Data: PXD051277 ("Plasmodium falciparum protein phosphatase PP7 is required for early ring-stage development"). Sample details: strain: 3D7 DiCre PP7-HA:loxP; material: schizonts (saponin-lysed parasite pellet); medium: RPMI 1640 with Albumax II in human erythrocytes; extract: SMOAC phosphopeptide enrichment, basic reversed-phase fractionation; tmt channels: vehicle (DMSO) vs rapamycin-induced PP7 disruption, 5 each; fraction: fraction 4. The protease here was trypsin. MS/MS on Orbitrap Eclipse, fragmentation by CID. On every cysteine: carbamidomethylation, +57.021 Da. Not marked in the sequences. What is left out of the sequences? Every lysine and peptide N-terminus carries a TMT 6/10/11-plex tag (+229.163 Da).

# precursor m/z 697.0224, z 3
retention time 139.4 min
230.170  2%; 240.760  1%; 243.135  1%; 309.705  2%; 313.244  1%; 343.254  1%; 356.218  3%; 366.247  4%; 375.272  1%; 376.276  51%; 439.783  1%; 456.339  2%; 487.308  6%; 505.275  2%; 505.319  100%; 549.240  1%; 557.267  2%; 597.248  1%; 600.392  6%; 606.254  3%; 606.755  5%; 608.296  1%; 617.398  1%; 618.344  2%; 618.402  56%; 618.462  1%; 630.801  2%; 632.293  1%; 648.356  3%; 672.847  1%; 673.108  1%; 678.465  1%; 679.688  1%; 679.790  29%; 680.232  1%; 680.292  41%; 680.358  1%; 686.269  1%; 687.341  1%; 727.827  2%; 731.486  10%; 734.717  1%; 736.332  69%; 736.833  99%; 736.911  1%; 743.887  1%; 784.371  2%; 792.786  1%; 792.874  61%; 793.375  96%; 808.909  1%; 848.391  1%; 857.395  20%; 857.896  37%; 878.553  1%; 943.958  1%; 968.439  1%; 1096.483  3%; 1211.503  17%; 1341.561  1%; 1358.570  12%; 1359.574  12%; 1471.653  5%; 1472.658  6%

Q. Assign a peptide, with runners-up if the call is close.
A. IINS(+79.97)DDEDFLLEK (99%)

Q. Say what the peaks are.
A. 230.17: tag ion; 309.71: y3²⁺; 343.25: b1; 356.22: internal LLE; 366.25: y4²⁺; 376.28: y1; 439.78: y5²⁺; 456.34: b2; 487.31: y2-H2O; 505.32: y2; 600.39: y3-H2O; 618.40: y3; 731.49: y4; 878.55: y5; 1096.48: b7; 1211.50: b8; 1358.57: b9; 1359.57: b9+i; 1471.65: b10; 1472.66: b10+i